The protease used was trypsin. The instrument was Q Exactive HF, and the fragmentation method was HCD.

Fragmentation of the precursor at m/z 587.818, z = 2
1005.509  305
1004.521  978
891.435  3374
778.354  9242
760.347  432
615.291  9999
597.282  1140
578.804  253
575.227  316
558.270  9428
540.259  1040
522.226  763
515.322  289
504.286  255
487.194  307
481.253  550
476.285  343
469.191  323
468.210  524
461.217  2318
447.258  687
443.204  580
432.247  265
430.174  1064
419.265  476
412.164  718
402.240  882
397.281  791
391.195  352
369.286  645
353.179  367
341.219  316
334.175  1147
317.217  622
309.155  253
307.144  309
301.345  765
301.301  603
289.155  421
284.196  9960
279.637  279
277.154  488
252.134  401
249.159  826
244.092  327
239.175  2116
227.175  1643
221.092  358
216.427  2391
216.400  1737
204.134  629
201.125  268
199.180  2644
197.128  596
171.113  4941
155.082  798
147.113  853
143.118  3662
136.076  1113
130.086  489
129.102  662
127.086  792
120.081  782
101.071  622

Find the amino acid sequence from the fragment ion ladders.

Since the precursor at m/z 587.818 has charge 2+, its neutral mass is 1173.621 Da.

y ladder, starting at 19.018 for water plus a proton, read from the C-terminus:
y1 147.113: +128.095 = K
y2 204.134: +57.021 = G
y3 307.144: +103.010 = C
y5 461.217: +154.073 = a mass that would fit G + P
y6 558.270: +97.053 = P
y7 615.291: +57.021 = G
y8 778.354: +163.063 = Y
y9 891.435: +113.081 = L/I
y10 1004.521: +113.086 = L/I
Mass difference, last y ion to MH+: 170.11 = a mass that would fit A + V, or G + L/I

b ladder, starting at 1.007 for a proton, read from the N-terminus:
b2 171.113: +170.106 = a mass that would fit A + V, or G + L/I
b3 284.196: +113.083 = L/I
b4 397.281: +113.085 = L/I

Result: [170.106 Da]LLYGP[154.073 Da]CGK, incomplete where a mass is shown. Leu and Ile weigh the same, so both are written L.

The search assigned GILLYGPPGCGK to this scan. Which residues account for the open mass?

Gap 170.106 -> GI (170.106)
Gap 154.073 -> PG (154.074)
Its calculated mass is 1173.622 Da, and the precursor gives 1173.621.

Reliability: 0.99
Fragment annotation:
| m/z | ion |
|---|---|
| 615.29 | y7 |
| 284.20 | b3 |
| 558.27 | y6 |
| 778.35 | y8 |
| 171.11 | b2 |
| 143.12 | a2 |
| 891.44 | y9 |
| 199.18 | internal-IL-CO |
| 461.22 | y5 |
| 227.18 | internal-IL |
| 334.18 | internal-LYG |
| 136.08 | Y immonium |
| 1004.52 | y10 |
| 147.11 | y1 |
| 249.16 | internal-LY-CO |
| 155.08 | internal-GP |
| 127.09 | internal-GP-CO |
| 397.28 | b4 |
| 412.16 | internal-PPGCG |
| 447.26 | internal-LLYG |
| 129.10 | y1-H2O |
| 369.29 | a4 |
| 204.13 | y2 |
| 130.09 | y1-NH3 |
| 277.15 | internal-LY |
| 252.13 | internal-GPP |
| 221.09 | internal-YG |
| 307.14 | y3 |
| 279.64 | y6++ |
| 309.16 | internal-GPPG |